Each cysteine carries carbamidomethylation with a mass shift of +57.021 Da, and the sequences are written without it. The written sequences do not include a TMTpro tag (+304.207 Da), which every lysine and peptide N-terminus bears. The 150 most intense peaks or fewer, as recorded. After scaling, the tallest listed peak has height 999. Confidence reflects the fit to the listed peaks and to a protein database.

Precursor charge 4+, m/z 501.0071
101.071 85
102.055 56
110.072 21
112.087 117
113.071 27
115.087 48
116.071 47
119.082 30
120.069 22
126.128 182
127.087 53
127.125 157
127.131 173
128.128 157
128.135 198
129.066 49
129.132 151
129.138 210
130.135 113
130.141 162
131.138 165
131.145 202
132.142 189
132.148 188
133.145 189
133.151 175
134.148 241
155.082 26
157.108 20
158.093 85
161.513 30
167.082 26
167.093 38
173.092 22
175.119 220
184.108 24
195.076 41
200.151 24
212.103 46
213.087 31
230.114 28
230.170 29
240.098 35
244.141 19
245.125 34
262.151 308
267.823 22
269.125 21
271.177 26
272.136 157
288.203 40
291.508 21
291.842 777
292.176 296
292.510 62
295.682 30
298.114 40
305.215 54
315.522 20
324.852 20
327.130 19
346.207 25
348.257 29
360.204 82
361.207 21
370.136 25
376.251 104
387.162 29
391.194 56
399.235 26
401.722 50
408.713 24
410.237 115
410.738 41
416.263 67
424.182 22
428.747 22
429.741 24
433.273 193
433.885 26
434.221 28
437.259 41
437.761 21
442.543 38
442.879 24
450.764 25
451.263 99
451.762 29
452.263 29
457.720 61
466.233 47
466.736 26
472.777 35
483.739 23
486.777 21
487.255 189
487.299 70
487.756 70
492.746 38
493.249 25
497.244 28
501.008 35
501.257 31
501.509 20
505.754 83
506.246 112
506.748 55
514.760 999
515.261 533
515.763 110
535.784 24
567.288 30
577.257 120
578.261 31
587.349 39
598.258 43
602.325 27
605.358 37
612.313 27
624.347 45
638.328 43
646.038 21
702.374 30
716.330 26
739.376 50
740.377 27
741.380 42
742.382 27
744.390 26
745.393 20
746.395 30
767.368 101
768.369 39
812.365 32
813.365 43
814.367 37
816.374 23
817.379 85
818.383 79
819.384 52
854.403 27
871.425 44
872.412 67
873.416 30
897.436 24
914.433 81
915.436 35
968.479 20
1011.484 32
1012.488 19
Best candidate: AGPGDRDPPTRGEESR - 99%
Mods: only the fixed ones
Chemical formula: C75[13C]7H134N26[15N]2O30
Calculated mass: 1999.9996 Da
Precursor error: -0.2 ppm
Matched intensity: 66%
Bonds covered: 12 of 15
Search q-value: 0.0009
Protein match: RNA-binding protein FXR2 (FXR2, P51116)
Position in protein: 466-481
Precursor neutral mass: 1999.999 Da
Assigned peaks: 175.119: y1, 262.151: y2, 391.194: y3, 577.257: y5, 245.125: y6+++, 466.233: y8++, 514.760: y9++, 433.885: y11+++, 376.251: b1, 433.273: b2, 587.349: b4, 702.374: b5, 429.741: b6++, 487.255: b7++, 535.784: b8++, 157.108: y1-H2O, 158.093: y1-NH3, 244.141: y2-H2O, 716.330: y6-NH3, 817.379: y7-NH3, 914.433: y8-NH3, 457.720: y8-NH3++, 1011.484: y9-NH3, 505.754: y9-H2O++, 506.246: y9-NH3++, 348.257: a1, 501.008: precursor++++, 127.087: internal GP-CO, 155.082: internal GP, 212.103: internal GPG, 213.087: internal DP, 272.136: internal DR, 327.130: internal GPGD, 387.162: internal DRD, 452.263: internal PPTR, 638.328: internal PPTRGE, 102.055: imm. E, 112.087: imm. R-NH3, 305.215: intact tag, 126.128: reporter ion, 127.125: reporter ion, 127.131: reporter ion, 128.128: reporter ion, 128.135: reporter ion, 129.132: reporter ion, 129.138: reporter ion, 130.135: reporter ion, 130.141: reporter ion, 131.138: reporter ion, 131.145: reporter ion, 132.142: reporter ion, 132.148: reporter ion, 133.145: reporter ion, 133.151: reporter ion, 134.148: reporter ion, 434.221: y11+++ isotope, 466.736: y8++ isotope, 487.756: b7++ isotope, 501.257: precursor++++ isotope, 501.509: precursor++++ 2nd isotope, 506.748: y9-NH3++ isotope, 515.261: y9++ isotope, 515.763: y9++ 2nd isotope, 578.261: y5 isotope, 818.383: y7-NH3 isotope, 819.384: y7-NH3 2nd isotope, 915.436: y8-NH3 isotope, 1012.488: y9-NH3 isotope

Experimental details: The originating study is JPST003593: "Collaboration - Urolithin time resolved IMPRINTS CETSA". Sample: Homo sapiens. Proteins were digested with trypsin. The mass spectrometer used was Q Exactive, with HCD as the fragmentation method.